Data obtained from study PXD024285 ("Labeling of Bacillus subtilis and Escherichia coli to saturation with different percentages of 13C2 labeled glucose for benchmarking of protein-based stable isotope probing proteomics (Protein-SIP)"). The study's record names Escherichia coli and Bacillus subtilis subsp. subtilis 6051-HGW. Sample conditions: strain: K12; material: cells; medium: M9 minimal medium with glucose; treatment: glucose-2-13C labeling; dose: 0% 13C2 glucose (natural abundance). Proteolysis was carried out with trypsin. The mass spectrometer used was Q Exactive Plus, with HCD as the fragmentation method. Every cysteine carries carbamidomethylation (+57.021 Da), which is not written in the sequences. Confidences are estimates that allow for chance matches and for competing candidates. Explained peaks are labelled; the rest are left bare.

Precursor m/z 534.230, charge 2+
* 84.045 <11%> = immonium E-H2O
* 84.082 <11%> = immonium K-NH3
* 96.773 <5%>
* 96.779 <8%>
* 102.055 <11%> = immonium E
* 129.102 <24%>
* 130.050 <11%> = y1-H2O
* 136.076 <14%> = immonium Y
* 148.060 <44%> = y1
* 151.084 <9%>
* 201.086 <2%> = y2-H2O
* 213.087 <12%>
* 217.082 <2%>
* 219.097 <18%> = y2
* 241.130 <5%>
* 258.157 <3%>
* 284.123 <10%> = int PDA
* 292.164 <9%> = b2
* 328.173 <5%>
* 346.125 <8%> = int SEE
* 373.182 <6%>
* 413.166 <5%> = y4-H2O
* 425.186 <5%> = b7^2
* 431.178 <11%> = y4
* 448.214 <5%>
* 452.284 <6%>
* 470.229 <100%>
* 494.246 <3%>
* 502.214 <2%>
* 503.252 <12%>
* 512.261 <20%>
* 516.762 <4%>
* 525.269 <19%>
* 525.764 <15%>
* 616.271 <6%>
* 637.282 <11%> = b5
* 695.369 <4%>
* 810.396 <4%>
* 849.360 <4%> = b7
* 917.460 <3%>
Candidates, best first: {"YKSEEPDAE": "99%"}
Formula: C45H66N10O20
Calculated mass: 1066.4455 Da
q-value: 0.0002
Source protein: Glutaredoxin 4 (grxD, P0AC71)
Location: 107-115
Measured neutral mass: 1066.445 Da
Order not shown by the fragments: Y1-K2, S3-E5, P6-D7